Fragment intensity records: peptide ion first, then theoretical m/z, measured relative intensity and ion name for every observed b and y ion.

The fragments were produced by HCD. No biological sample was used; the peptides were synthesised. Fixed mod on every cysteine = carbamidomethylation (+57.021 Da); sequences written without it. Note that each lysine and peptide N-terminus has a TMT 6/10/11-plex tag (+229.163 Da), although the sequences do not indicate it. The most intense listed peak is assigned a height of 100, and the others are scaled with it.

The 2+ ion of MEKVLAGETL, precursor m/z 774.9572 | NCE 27
233.150;10 (y(2))
361.211;5 (b(1))
490.253;11 (b(2))
530.334;35 (y(8)++)
565.854;54 (b(6)++)
594.365;16 (b(7)++)
603.335;3 (y(6))
658.886;100 (b(8)++)
709.410;73 (b(9)++)
847.511;2 (b(3))
946.580;3 (b(4))
1059.664;6 (y(8))
1130.701;2 (b(6))
1188.704;2 (y(9))
1316.765;1 (b(8))

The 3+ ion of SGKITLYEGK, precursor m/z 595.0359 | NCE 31
317.202;9 (b(1))
366.244;16 (b(3)++)
374.224;3 (b(2))
376.276;10 (y(1))
422.786;43 (b(4)++)
433.297;65 (y(2))
473.310;77 (b(5)++)
529.852;100 (b(6)++)
562.340;53 (y(3))
611.384;63 (b(7)++)
675.905;72 (b(8)++)
704.416;11 (b(9)++)
705.442;6 (y(8)++)
725.403;71 (y(4))
731.482;3 (b(3))
733.953;24 (y(9)++)
838.487;34 (y(5))
844.566;3 (b(4))
939.535;28 (y(6))
945.613;3 (b(5))
1052.619;8 (y(7))
1058.697;6 (b(6))
1221.761;2 (b(7))

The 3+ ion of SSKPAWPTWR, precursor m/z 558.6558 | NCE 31
175.119;11 (y(1))
317.202;1 (b(1))
361.198;1 (y(2))
381.250;10 (b(3)++)
465.295;8 (b(5)++)
558.334;100 (b(6)++)
635.867;3 (y(8)++)
657.385;13 (b(8)++)
679.383;2 (y(9)++)
745.378;2 (y(5))
750.424;5 (b(9)++)
913.468;6 (y(7))

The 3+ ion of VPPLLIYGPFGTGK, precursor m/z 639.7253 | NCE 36
329.239;25 (b(1))
376.276;19 (y(1))
418.247;12 (y(6)++)
433.297;29 (y(2))
446.758;5 (y(7)++)
534.345;28 (y(3))
591.366;67 (y(4))
636.428;44 (b(4))
738.435;23 (y(5))
749.512;100 (b(5))
835.488;32 (y(6))
862.596;35 (b(6))
892.509;24 (y(7))
1025.660;8 (b(7))
1055.572;6 (y(8))
1082.681;9 (b(8))

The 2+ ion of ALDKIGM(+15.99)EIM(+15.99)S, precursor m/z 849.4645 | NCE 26
253.085;7 (y(2))
301.207;9 (b(1))
366.169;4 (y(3))
414.291;7 (b(2))
500.334;13 (b(5)++)
528.845;4 (b(6)++)
529.318;57 (b(3))
602.362;9 (b(7)++)
666.883;48 (b(8)++)
699.269;7 (y(6))
723.426;100 (b(9)++)
796.943;77 (b(10)++)
812.353;3 (y(7))
886.576;9 (b(4))
999.660;15 (b(5))
1056.682;6 (b(6))
1169.611;31 (y(8))
1203.717;4 (b(7))
1284.638;7 (y(9))
1332.760;4 (b(8))
1397.722;6 (y(10))
1445.844;6 (b(9))

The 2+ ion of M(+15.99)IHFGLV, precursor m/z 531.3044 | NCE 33
118.086;1 (y(1))
231.170;6 (y(2))
288.192;1 (y(3))
377.206;4 (b(1))
387.712;23 (b(4)++)
416.223;100 (b(5)++)
435.260;4 (y(4))
472.765;28 (b(6)++)
490.290;10 (b(2))
572.319;2 (y(5))
627.349;22 (b(3))
774.417;2 (b(4))
831.438;4 (b(5))

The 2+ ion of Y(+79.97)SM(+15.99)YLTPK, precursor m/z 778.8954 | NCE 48
376.276;28 (y(1))
473.200;29 (b(1))
473.328;100 (y(2))
560.232;25 (b(2))
574.376;9 (y(3))
687.460;3 (y(4))
707.267;3 (b(3))
870.331;1 (b(4))
983.415;1 (b(5))